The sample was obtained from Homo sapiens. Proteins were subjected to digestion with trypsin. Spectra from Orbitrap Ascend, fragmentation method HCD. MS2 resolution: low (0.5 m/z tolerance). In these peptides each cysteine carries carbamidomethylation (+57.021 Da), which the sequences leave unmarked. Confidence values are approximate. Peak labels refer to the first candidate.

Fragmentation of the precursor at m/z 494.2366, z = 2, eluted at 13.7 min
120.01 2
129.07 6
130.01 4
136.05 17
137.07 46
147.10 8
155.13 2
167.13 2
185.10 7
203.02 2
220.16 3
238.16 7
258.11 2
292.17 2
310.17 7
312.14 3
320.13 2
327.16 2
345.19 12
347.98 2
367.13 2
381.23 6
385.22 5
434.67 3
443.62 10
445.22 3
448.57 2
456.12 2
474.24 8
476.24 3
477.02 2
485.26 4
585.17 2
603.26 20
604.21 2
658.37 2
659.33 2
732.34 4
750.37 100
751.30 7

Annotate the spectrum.
185.10	y1 +R(+10)
345.19	y2 +C
474.24	y3 +E
603.26	y4 +E
750.37	y5 +F
443.62	y6²⁺ +K(+8)
238.16	b2 +TK(+8)
385.22	b3 +F
167.13	y1-H2O
327.16	y2-H2O
732.34	y5-H2O
220.16	b2-H2O
485.26	precursor-H2O²⁺
120.01	F immonium
604.21	y4 13C
751.30	y5 13C

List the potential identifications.
TK(+8)FEECR(+10)
ID confidence: 0.99
Other candidates: none found

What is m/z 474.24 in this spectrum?
The identity of the m/z 474.24 peak is y3: the last 3 residues (ECR), charge 1+.